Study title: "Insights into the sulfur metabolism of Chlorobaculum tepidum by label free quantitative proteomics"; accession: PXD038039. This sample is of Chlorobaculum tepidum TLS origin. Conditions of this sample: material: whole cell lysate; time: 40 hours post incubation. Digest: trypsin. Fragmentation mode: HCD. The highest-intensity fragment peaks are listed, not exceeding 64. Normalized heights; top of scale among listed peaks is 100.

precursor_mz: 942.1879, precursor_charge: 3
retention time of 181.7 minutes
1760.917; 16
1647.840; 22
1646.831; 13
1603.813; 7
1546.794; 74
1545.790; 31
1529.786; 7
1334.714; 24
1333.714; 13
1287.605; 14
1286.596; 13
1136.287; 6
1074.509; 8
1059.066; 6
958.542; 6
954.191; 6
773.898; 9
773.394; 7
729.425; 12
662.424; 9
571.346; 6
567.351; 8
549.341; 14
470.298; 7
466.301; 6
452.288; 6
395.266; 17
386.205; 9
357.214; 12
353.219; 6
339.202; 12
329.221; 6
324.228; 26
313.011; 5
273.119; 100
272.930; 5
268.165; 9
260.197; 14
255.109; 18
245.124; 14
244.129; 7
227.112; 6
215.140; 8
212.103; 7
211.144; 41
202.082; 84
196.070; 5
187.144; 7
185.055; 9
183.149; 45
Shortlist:
1. NSALPIIAATLLTPDGTFAIDRTPDLK (probable)
Modified residues: none
Monoisotopic mass: 2823.5382 Da
Precursor mass error: +1.3 ppm
Share of listed intensity explained: 65%
Observed mass: 2823.542 Da
Order taken from the database: N1-S2, P5-L12, P14-D15, G16-D21, R22-D25, L26-K27
Fragment matches:
1760.917; 16 (?)
1647.840; 22 (y15 M+1)
1646.831; 13 (y15)
1603.813; 7 (?)
1546.794; 74 (?)
1545.790; 31 (y14)
1529.786; 7 (?)
1334.714; 24 (?)
1333.714; 13 (y12)
1287.605; 14 (?)
1286.596; 13 (?)
1136.287; 6 (?)
1074.509; 8 (?)
1059.066; 6 (?)
958.542; 6 (?)
954.191; 6 (?)
773.898; 9 (y14(2+) M+1)
773.394; 7 (y14(2+))
729.425; 12 (y6)
662.424; 9 (?)
571.346; 6 (?)
567.351; 8 (internal PIIAAT)
549.341; 14 (?)
470.298; 7 (?)
466.301; 6 (internal PIIAA)
452.288; 6 (?)
395.266; 17 (internal ALPI)
386.205; 9 (b4)
357.214; 12 (y3-H2O)
353.219; 6 (?)
339.202; 12 (?)
329.221; 6 (?)
324.228; 26 (internal LPI)
313.011; 5 (?)
273.119; 100 (b3)
272.930; 5 (?)
268.165; 9 (?)
260.197; 14 (y2)
255.109; 18 (b3-H2O)
245.124; 14 (a3)
244.129; 7 (internal AAT)
227.112; 6 (?)
215.140; 8 (internal TL)
212.103; 7 (?)
211.144; 41 (internal LP)
202.082; 84 (b2)
196.070; 5 (?)
187.144; 7 (internal TL-CO)
185.055; 9 (b2-NH3)
183.149; 45 (internal LP-CO)